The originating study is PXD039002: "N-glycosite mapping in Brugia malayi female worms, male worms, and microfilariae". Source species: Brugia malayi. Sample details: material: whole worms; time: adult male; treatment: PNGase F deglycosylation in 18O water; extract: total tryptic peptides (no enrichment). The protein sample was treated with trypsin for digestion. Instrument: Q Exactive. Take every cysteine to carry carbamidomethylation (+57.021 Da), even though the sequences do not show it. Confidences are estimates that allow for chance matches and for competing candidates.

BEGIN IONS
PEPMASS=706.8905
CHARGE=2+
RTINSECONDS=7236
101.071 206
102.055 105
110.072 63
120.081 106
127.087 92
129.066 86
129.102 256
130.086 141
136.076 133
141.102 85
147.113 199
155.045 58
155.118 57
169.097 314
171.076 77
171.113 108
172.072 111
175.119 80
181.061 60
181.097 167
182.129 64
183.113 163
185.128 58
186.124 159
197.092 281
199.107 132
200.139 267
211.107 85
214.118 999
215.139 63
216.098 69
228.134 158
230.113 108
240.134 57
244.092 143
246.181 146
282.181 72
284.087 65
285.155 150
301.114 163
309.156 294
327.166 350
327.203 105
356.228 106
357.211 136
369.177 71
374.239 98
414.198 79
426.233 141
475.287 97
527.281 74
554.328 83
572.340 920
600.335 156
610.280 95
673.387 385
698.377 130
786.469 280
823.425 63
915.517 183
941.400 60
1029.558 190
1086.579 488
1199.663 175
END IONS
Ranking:
  VNLGNELTPTQVK: firm, 99%
Molecular formula: C61H105N17O21 | Calculated mass: 1411.7671 Da | Matched intensity: 81% | Bonds covered: 11 of 12 | Taxon: Brugia malayi | Measured neutral mass: 1411.766 Da | Stretches of unproven order: V1-N2
Assigned peaks:
m/z 214.118: b2
m/z 572.340: y5
m/z 1086.579: y10
m/z 673.387: y6
m/z 327.166: internal PTQ
m/z 309.156: internal PTQ-H2O
m/z 197.092: b2-NH3
m/z 786.469: y7
m/z 200.139: internal NL-CO
m/z 129.102: y1-H2O
m/z 101.071: imm. Q
m/z 147.113: y1
m/z 1029.558: y9
m/z 915.517: y8
m/z 1199.663: y11
m/z 181.097: internal TP-H2O
m/z 301.114: internal GNE
m/z 186.124: a2
m/z 228.134: internal NL
m/z 600.335: y11++
m/z 285.155: internal NLG
m/z 246.181: y2
m/z 244.092: internal NE
m/z 426.233: internal PTQV
m/z 130.086: y1-NH3
m/z 357.211: y3-NH3
m/z 199.107: internal TP
m/z 698.377: prec-NH3++
m/z 172.072: internal GN
m/z 171.113: internal LG
m/z 230.113: internal TQ
m/z 356.228: y3-H2O
m/z 327.203: b3
m/z 102.055: imm. E
m/z 374.239: y3
m/z 475.287: y4
m/z 610.280: b6-NH3
m/z 554.328: y5-H2O
m/z 414.198: internal LGNE
m/z 216.098: internal NE-CO
m/z 823.425: b8-H2O
m/z 215.139: internal LT